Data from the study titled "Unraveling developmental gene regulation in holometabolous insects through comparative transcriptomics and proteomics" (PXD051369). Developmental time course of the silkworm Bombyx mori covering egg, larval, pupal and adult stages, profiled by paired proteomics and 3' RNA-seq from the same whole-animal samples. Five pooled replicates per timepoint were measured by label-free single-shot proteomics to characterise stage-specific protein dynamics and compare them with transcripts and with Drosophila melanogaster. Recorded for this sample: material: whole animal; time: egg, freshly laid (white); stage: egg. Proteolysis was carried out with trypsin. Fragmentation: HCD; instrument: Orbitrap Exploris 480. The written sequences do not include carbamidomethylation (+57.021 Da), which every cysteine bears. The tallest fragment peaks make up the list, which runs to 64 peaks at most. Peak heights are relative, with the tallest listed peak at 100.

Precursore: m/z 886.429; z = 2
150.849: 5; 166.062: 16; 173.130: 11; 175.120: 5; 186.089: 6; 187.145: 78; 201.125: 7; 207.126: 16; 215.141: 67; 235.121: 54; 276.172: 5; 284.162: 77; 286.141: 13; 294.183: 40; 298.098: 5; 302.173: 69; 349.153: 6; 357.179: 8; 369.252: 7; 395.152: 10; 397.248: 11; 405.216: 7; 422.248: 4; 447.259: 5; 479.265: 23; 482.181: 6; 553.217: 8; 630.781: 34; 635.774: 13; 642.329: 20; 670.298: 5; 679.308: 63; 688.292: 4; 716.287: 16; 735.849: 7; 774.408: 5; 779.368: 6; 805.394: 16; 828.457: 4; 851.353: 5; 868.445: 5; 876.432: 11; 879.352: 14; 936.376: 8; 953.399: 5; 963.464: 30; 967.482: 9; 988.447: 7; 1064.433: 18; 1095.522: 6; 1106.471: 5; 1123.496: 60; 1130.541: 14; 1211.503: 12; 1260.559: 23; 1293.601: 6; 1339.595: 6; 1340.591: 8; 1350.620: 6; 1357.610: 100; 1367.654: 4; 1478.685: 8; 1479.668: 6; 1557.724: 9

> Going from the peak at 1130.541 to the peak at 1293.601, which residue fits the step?
A gap of 163.060 fits tyrosine (Y), residue mass 163.063.

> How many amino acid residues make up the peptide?
Number of residues: 15.

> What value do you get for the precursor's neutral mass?
The value is 1770.843 Da, the product of (m/z − 1.00728) and 2.

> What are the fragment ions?
294.183 = y2 +FK, 479.265 = y4 +GQ, 642.329 = y5 +Y, 805.394 = y6 +Y, 876.432 = y7 +A, 963.464 = y8 +S, 1123.496 = y9 +C, 1260.559 = y10 +H, 630.781 = y10^2+, 1357.610 = y11 +P, 679.308 = y11^2+, 735.849 = y12^2+ +L, 1557.724 = y13 +S, 779.368 = y13^2+, 215.141 = b2 +TL, 302.173 = b3 +S, 967.482 = b9, 1130.541 = b10 +Y, 1293.601 = b11 +Y, 1350.620 = b12 +G, 1478.685 = b13 +Q, 276.172 = y2-18, 405.216 = y3-17, 1106.471 = y9-17, 1339.595 = y11-18, 1340.591 = y11-17, 670.298 = y11-18^2+, 284.162 = b3-18, 397.248 = b4-18, 187.145 = a2, 173.130 = int(LS-28), 186.089 = int(GQ), 201.125 = int(LS), 207.126 = int(PH-28), 235.121 = int(PH), 298.098 = int(HC), 349.153 = int(YGQ), 395.152 = int(PHC), 716.287 = int(PHCSAY)

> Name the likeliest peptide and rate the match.
TLSLPHCSAYYGQFK
ID confidence: 99%

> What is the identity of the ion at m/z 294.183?
Identity of m/z 294.183: y2 - the last 2 residues (FK), charge 1+.

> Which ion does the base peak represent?
The ion observed at m/z 1357.610 is y11. It represents the last 11 residues (PHCSAYYGQFK), charge 1+.

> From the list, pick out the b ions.
b2, b3, b9, b10, b11, b12 and b13.

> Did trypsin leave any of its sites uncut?
Missed sites: 0.